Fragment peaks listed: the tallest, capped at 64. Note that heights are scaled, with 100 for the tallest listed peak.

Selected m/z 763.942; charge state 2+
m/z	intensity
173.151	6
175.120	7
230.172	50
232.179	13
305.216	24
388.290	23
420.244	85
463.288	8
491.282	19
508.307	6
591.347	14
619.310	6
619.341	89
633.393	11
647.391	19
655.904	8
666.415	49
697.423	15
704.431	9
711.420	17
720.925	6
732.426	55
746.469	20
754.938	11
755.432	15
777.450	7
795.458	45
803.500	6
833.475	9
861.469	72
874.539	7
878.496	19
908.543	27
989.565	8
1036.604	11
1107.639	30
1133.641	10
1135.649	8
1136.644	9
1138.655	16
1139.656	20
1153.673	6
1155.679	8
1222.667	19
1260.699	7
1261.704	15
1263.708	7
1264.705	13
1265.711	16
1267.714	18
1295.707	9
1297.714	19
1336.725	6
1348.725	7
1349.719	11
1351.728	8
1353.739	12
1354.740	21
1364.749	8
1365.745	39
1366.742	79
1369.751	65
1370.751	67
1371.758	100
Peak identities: y3 +K(tmtpro)QS 666.415, y4 +E 795.458, y5 +L 908.543, y6 +Q 1036.604, y7 +A 1107.639, b1 +(tmtpro)-D 420.244, b2 +A 491.282, b3 +Q 619.341, b4 +L 732.426, b5 +E 861.469, b6^2+ +K(tmtpro) 647.391, b7^2+ +Q 711.420, y4-18 777.450, a2 463.288, a3 591.347, a4 704.431, a5 833.475, p-18^2+ 754.938, p-17^2+ 755.432, QLEK(tmtpro) internal 803.500, cleaved tag 305.216
Best candidate: (tmtpro)-DAQLEK(tmtpro)QS
Match probability: 99%
Other candidates: nothing close
Modified residues: a TMTpro tag on the N-terminus and a TMTpro tag on K6
Matched intensity: 43%
Cleavages seen: 7 of 7
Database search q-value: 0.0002
From protein: Nuclease EXOG, mitochondrial (Exog, Q8C163)

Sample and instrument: The sample was prepared from Mus musculus. Digest: trypsin. Precursors were fragmented using HCD; instrument: Orbitrap Exploris 480.